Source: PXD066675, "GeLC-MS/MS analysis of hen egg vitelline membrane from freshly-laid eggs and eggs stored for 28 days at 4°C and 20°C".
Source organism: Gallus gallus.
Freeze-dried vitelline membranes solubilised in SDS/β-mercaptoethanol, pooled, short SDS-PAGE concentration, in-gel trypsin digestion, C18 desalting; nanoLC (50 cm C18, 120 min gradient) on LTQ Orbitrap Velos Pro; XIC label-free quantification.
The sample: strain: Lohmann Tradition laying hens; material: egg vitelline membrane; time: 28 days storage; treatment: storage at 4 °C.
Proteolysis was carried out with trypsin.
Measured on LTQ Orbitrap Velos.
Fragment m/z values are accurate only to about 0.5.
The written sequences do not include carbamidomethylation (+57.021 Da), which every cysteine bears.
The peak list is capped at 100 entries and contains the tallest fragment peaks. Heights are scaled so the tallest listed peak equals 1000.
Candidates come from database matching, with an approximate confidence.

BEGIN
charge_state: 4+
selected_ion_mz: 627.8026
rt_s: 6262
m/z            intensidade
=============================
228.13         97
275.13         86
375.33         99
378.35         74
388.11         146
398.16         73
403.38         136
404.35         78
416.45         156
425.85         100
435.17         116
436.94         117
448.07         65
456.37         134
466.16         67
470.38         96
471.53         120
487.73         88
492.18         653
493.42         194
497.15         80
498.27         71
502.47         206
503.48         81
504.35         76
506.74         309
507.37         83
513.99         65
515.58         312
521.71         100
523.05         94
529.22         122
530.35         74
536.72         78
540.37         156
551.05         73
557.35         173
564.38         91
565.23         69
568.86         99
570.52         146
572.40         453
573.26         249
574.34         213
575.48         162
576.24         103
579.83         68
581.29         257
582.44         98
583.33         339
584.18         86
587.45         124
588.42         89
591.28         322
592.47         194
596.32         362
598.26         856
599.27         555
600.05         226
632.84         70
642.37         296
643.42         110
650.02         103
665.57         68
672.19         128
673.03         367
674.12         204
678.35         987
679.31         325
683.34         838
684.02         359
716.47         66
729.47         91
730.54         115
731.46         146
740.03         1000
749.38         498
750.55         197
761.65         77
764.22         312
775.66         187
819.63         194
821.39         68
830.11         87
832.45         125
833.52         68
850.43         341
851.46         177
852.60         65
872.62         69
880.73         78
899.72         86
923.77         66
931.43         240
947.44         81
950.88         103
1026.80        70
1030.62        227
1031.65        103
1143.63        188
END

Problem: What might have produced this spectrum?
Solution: NLCNIPCSALLSSDITASVNCAK - firm

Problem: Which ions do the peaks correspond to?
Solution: 228.13 [b2] | 375.33 [y7^2] | 378.35 [y3] | 388.11 [b3] | 425.85 [y8^2] | 492.18 [y4] | 583.33 [y11^2] | 591.28 [y5] | 598.26 [b5-NH3] | 678.35 [y6] | 679.31 [y6 M+1] | 683.34 [y13^2] | 740.03 [y14^2] | 749.38 [y7] | 750.55 [y7 M+1] | 775.66 [y15^2] | 830.11 [b15^2] | 832.45 [y8-H2O] | 833.52 [y8-H2O M+1] | 850.43 [y8] | 851.46 [y8 M+1] | 931.43 [a8] | 947.44 [y18^2] | 1143.63 [b10]

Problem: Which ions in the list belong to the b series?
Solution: b2, b3, b10 and b15.

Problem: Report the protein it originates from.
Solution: Lysozyme C (LYZ, P00698), residues 92 to 114.

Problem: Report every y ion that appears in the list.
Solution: y3, y4, y5, y6, y7, y8, y11, y13, y14, y15 and y18.

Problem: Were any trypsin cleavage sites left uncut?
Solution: No, none.